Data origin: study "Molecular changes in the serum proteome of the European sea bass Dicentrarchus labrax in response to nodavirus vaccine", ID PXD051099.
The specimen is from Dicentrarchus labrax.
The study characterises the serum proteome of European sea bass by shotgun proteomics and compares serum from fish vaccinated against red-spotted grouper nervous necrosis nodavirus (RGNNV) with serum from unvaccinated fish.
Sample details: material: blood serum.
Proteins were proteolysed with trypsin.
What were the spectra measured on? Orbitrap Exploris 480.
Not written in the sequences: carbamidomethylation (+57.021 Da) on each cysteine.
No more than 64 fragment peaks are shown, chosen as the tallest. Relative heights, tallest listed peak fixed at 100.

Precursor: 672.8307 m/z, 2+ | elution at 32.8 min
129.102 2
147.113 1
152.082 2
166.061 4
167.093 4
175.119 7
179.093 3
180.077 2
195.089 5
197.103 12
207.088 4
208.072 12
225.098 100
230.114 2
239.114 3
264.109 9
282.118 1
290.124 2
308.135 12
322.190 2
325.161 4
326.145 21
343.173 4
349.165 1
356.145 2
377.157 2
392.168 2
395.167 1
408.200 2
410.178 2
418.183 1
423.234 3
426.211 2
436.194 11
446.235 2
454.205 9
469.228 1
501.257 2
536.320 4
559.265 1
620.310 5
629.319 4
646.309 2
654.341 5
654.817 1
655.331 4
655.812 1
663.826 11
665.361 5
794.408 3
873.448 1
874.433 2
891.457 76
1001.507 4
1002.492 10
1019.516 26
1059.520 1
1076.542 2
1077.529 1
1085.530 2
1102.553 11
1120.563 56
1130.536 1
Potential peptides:
* SHTQPEEITFR, 99%
PTMs: none | Intensity explained: 82% | Backbone bonds with an ion: 10 of 10 | Source protein: NTR domain-containing protein (A0A8C4F0G1) | Neutral mass: 1343.647 Da | Peptide ends: one end was not made by the enzyme
Assignments: 175.119 = y1; 197.103 = a2; 207.088 = b2-H2O; 225.098 = b2; 230.114 = internal-TQ; 239.114 = internal-HT; 308.135 = b3-H2O; 322.190 = y2; 326.145 = b3; 356.145 = internal-PEE; 423.234 = y3; 426.211 = a4; 436.194 = b4-H2O; 446.235 = y7^2+; 454.205 = b4; 469.228 = internal-PEEI; 501.257 = y8-H2O^2+; 536.320 = y4; 620.310 = y10-H2O^2+; 629.319 = y10^2+; 663.826 = parent-H2O^2+; 665.361 = y5; 794.408 = y6; 873.448 = y7-H2O; 874.433 = y7-NH3; 891.457 = y7; 1001.507 = y8-H2O; 1002.492 = y8-NH3; 1019.516 = y8; 1102.553 = y9-H2O; 1120.563 = y9